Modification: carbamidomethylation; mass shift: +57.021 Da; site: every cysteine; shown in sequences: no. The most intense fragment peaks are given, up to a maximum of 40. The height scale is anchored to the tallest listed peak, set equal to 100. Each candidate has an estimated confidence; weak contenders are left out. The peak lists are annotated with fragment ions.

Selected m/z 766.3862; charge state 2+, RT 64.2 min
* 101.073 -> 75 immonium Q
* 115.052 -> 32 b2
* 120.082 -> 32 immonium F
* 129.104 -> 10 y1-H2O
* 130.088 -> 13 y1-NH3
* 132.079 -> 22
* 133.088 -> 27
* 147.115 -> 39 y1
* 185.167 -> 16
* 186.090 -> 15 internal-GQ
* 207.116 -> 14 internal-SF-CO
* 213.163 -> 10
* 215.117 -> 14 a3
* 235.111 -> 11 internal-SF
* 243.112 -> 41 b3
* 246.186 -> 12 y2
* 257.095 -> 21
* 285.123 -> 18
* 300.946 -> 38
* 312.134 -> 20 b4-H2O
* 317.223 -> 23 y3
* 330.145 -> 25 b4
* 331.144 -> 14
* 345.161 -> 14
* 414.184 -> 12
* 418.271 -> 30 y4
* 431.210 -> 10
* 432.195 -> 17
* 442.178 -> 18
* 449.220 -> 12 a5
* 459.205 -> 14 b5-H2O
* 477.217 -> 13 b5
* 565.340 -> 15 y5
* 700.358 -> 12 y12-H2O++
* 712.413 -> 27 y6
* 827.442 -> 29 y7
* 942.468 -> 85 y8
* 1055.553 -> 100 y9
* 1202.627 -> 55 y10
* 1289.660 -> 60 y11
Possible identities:
* GGQSFLDDFFTAVK - almost certain
Chemical formula: C71H102N16O22
Mass error: +14.6 ppm
Intensity explained: 78%
Cleavages seen: 12 of 13
Taxon: Carnobacterium maltaromaticum
Order taken from the database: none

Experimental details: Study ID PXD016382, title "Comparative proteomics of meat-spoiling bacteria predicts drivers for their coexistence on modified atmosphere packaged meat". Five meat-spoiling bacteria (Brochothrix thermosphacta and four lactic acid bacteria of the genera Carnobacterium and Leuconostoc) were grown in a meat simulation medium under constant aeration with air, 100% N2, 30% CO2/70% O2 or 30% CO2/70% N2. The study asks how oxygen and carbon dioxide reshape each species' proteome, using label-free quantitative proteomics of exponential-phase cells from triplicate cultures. The sample: material: bacterial cells; medium: meat simulation medium; time: exponential growth phase. Digestion: trypsin. MS instrument: Q Exactive HF-X | fragmentation: HCD.